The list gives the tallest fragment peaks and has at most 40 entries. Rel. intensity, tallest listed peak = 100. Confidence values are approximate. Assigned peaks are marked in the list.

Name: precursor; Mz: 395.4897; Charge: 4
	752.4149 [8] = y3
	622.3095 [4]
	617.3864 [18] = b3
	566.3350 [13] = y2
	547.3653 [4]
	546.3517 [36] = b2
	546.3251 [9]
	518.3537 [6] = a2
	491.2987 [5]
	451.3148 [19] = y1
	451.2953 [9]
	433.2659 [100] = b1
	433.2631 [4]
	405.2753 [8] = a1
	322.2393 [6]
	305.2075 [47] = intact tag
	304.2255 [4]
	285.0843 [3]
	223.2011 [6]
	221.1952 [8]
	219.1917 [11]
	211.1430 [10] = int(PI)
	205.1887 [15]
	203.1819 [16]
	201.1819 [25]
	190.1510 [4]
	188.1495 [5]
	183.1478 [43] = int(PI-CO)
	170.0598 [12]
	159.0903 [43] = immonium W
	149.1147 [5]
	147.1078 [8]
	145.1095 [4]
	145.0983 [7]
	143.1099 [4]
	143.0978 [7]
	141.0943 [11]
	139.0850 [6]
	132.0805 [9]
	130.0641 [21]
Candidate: [iTRAQ8plex]-QLAPIWDK[iTRAQ8plex]
P(correct): 99%
Molecular formula: C60[13C]14H119N17[15N]2O18; Theoretical neutral mass: 1577.9391 Da; Precursor error: -5.9 ppm; Matched intensity: 60%; Cleavages seen: 6 of 7; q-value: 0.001; Taxon: Felis catus; Measured neutral mass: 1577.930 Da; Order not fixed by the main ion series: P4-I5

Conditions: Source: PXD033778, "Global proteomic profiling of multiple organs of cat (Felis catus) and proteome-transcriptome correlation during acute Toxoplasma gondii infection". Sample source (organism): Felis catus. Recorded for this sample: time: 7 days post-infection. The digesting enzyme was trypsin. Data acquired on TripleTOF 5600.